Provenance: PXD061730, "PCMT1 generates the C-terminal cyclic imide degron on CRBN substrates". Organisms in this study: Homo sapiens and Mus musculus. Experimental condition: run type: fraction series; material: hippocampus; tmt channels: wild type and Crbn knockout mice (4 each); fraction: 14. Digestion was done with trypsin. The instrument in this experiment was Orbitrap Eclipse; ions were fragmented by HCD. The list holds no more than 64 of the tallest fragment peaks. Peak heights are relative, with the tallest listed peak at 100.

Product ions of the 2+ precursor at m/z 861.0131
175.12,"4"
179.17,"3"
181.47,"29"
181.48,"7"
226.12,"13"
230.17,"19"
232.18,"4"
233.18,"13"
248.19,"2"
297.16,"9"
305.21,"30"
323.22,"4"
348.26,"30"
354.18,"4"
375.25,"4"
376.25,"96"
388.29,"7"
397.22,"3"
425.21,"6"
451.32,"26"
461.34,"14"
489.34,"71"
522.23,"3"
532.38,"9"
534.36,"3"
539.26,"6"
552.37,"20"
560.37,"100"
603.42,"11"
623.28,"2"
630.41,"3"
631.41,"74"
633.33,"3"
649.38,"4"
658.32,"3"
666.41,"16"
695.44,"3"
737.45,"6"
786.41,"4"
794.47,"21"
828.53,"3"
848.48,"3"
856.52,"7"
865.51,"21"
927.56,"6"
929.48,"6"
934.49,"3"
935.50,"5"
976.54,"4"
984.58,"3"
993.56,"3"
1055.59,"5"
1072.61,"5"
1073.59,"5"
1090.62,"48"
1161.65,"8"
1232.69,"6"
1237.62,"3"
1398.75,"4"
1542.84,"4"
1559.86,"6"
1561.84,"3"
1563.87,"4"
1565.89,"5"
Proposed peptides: {"[+304.2071]-AIAAPQAGANTK[+304.2071]": "confident"}
Mods: a TMTpro tag on the N-terminus and a TMTpro tag on K12
Formula: C63[13C]14H131N17[15N]4O22
Calculated monoisotopic mass: 1720.0129 Da
Error: -0.7 ppm
Explained intensity: 81%
Bond coverage: 11 of 11
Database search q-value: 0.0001
Measured neutral mass: 1720.012 Da
Residues the ladder does not order: none
Peak annotations:
  451.32 y1+
  552.37 y2+
  666.41 y3+
  737.45 y4+
  794.47 y5+
  865.51 y6+
  993.56 y7+
  1090.62 y8+
  1161.65 y9+
  1232.69 y10+
  376.25 b1+
  489.34 b2+
  560.37 b3+
  631.41 b4+
  856.52 b6+
  927.56 b7+
  984.58 b8+
  534.36 y2-H2O+
  649.38 y3-NH3+
  848.48 y6-NH3+
  976.54 y7-NH3+
  1072.61 y8-H2O+
  1073.59 y8-NH3+
  348.26 a1+
  461.34 a2+
  532.38 a3+
  603.42 a4+
  828.53 a6+
  226.12 int(PQ)
  297.16 int(APQ)
  354.18 int(PQAG)
  425.21 int(PQAGA)
  539.26 int(PQAGAN)
  305.21 whole tag